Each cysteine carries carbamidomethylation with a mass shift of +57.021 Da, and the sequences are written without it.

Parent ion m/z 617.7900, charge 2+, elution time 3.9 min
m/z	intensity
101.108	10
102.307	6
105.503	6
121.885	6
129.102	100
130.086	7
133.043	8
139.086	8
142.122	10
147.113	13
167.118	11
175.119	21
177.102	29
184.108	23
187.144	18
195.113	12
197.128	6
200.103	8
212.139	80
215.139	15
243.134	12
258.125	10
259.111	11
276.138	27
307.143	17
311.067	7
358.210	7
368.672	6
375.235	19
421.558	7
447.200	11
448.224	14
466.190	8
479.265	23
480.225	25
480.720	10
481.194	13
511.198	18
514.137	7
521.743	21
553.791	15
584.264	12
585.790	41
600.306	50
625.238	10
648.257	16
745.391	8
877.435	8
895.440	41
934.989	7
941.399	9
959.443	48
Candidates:
1. KM[Oxidation]PTIHGM[Oxidation]CK	99%
Modified residues: oxidation on M2 and oxidation on M8
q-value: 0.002
Residues whose order the peaks leave open: K1-M2, P3-I5, G7-M8
Marked peaks:
m/z 129.102: y1-H2O
m/z 212.139: b2-CH4SO
m/z 959.443: y8
m/z 585.790: parent-CH4SO 2+
m/z 895.440: y8-CH4SO
m/z 276.138: b2
m/z 480.225: y8 2+
m/z 511.198: y4
m/z 307.143: y2
m/z 648.257: y5
m/z 448.224: y8-CH4SO 2+
m/z 147.113: y1
m/z 584.264: y5-CH4SO
m/z 447.200: y4-CH4SO
m/z 259.111: b2-NH3
m/z 258.125: b2-H2O
m/z 101.108: a1
m/z 133.043: immonium C(cam)
m/z 130.086: y1-NH3

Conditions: Species sampled: Salmo salar. Serum diluted in Tris/SDS buffer, reduced with DTT, FASP clean-up, iodoacetamide alkylation, trypsin digestion, C18 StageTip desalting; 60 min C18 nanoLC gradient, Q Exactive data-dependent top-12 HCD, label-free. Recorded for this sample: material: blood serum. Digestion was done with trypsin. Acquired on Q Exactive with HCD.